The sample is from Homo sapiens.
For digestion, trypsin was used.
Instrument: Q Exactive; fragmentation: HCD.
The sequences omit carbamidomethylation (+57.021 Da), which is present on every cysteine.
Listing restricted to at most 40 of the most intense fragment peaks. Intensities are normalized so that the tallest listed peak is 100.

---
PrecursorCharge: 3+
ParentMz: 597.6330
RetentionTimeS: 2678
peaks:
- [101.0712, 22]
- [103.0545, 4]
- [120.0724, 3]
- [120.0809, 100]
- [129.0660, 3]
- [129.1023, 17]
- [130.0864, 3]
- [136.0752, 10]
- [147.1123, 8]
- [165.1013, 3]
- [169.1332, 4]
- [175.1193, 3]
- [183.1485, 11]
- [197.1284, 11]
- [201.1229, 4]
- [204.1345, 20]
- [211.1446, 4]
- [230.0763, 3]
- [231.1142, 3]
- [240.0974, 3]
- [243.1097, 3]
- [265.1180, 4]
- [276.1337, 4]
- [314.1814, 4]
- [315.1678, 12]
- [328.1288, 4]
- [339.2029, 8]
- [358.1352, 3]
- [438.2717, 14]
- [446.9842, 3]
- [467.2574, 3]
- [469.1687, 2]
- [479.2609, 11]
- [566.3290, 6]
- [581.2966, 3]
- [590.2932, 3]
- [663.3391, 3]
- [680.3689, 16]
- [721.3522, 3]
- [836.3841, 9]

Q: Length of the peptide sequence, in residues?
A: Residues: 15.

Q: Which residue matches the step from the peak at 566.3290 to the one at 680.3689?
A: Gap 114.0399: asparagine (N), residue mass 114.0429.

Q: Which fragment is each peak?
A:
  147.1123 y(1)
  204.1345 y(2)
  479.2609 y(4)
  721.3522 y(6)
  836.3841 y(7)
  197.1284 b(2)
  438.2717 b(4)
  566.3290 b(5)
  680.3689 b(6)
  129.1023 y(1)-H2O
  130.0864 y(1)-NH3
  314.1814 y(3)-H2O
  315.1678 y(3)-NH3
  590.2932 y(5)-NH3
  663.3391 b(6)-NH3
  169.1332 a(2)
  183.1485 int(PL-CO)
  211.1446 int(PL)
  230.0763 int(DN)
  243.1097 int(QN)
  276.1337 int(FQ)
  339.2029 int(PLQ)
  358.1352 int(QDN)
  467.2574 int(PLQQ)
  101.0712 Q immonium
  120.0809 F immonium

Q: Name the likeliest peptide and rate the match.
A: {"VPLQQNFQDNQFQGK": 0.99}

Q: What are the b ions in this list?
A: b2, b4, b5 and b6.

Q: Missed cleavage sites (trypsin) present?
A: The peptide contains none.